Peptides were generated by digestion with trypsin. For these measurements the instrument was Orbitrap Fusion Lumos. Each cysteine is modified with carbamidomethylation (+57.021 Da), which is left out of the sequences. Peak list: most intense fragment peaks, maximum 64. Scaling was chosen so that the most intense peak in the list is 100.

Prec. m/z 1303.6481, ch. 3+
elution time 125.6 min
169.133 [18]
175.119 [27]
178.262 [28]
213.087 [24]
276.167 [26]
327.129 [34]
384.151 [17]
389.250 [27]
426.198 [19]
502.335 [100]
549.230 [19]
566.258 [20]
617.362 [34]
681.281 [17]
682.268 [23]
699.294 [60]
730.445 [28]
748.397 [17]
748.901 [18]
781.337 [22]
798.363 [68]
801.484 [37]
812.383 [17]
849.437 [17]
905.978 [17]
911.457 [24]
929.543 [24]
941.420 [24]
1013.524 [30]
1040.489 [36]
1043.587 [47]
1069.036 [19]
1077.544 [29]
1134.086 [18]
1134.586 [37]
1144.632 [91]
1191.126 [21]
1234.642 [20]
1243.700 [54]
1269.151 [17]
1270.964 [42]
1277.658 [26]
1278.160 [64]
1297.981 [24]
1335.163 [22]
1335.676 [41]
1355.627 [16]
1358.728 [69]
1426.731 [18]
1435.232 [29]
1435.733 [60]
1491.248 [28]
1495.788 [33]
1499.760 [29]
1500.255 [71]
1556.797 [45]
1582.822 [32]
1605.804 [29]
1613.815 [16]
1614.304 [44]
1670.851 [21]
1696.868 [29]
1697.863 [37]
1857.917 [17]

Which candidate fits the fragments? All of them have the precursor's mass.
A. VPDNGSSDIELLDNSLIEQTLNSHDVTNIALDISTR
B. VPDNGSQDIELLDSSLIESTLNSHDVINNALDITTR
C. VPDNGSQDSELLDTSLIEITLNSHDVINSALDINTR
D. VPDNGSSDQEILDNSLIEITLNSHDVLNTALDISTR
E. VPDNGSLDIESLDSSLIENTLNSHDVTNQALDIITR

E, which is VPDNGSLDIESLDSSLIENTLNSHDVTNQALDIITR. How many b and y ions match? 6 for A, 3 for B, 3 for C, 3 for D and 27 for E.

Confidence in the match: 99%
Identified fragments:
| m/z | ion |
|---|---|
| 169.133 | a(2) |
| 175.119 | y(1) |
| 213.087 | PD internal |
| 276.167 | y(2) |
| 327.129 | PDN internal |
| 384.151 | PDNG internal |
| 389.250 | y(3) |
| 426.198 | b(4) |
| 502.335 | y(4) |
| 617.362 | y(5) |
| 730.445 | y(6) |
| 748.397 | y(13) 2+ |
| 748.901 | y(13) 2+ 13C |
| 781.337 | b(8)-NH3 |
| 798.363 | b(8) |
| 801.484 | y(7) |
| 929.543 | y(8) |
| 1040.489 | b(10) |
| 1043.587 | y(9) |
| 1069.036 | y(19)-NH3 2+ |
| 1077.544 | y(19) 2+ |
| 1134.086 | y(20) 2+ |
| 1134.586 | y(20) 2+ 13C |
| 1144.632 | y(10) |
| 1243.700 | y(11) |
| 1269.151 | y(23)-NH3 2+ |
| 1277.658 | y(23) 2+ |
| 1278.160 | y(23) 2+ 13C |
| 1297.981 | precursor-NH3 3+ |
| 1335.163 | y(24) 2+ |
| 1335.676 | y(24) 2+ 13C |
| 1355.627 | b(13) |
| 1358.728 | y(12) |
| 1435.232 | y(26) 2+ |
| 1435.733 | y(26) 2+ 13C |
| 1491.248 | y(27)-NH3 2+ |
| 1495.788 | y(13) |
| 1499.760 | y(27) 2+ |
| 1500.255 | y(27) 2+ 13C |
| 1582.822 | y(14) |
| 1613.815 | y(29) 2+ |
| 1614.304 | y(29) 2+ 13C |
| 1696.868 | y(15) |
| 1697.863 | y(15) 13C |